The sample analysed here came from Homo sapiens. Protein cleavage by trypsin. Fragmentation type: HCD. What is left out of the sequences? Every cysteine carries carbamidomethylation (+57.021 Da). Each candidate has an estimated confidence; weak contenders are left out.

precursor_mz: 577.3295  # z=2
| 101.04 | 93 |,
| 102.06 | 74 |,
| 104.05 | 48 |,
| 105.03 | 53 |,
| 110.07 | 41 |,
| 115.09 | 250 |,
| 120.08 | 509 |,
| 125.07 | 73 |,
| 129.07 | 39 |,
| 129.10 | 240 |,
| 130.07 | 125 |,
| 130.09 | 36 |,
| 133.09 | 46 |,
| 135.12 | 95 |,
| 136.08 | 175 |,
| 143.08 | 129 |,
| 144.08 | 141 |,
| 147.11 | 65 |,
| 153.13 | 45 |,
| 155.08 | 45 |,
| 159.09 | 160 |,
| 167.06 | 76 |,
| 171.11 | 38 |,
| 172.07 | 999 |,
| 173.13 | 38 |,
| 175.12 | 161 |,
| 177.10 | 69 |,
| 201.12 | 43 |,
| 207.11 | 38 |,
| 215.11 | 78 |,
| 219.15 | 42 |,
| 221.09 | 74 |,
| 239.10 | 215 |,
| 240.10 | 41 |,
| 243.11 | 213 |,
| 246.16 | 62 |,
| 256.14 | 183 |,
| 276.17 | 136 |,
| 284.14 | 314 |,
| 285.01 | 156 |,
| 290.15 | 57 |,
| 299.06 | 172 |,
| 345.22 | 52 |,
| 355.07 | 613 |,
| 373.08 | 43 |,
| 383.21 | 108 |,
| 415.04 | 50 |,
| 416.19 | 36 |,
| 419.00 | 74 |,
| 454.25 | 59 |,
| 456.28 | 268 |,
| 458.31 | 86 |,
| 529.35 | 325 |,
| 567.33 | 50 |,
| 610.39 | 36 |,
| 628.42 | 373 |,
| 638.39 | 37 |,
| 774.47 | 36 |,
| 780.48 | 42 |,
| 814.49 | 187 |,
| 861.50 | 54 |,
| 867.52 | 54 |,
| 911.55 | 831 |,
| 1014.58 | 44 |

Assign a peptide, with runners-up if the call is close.
(carb)-GAAPWVALVAR (prob. 99%)

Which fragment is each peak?
101.04 b1; 115.09 internal-AA-28; 143.08 internal-AA; 144.08 a2; 159.09 imm W; 171.11 internal-VA; 172.07 b2; 175.12 y1; 215.11 a3; 243.11 b3; 246.16 y2; 256.14 internal-PW-28; 284.14 internal-PW; 345.22 y3; 383.21 internal-PWV; 454.25 internal-APWV; 456.28 y8^2+; 458.31 y4; 529.35 y5; 567.33 internal-PWVAL; 628.42 y6; 814.49 y7; 911.55 y8

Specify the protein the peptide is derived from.
E3 ubiquitin-protein ligase RNF149 (RNF149, Q8NC42), residues 105 to 115.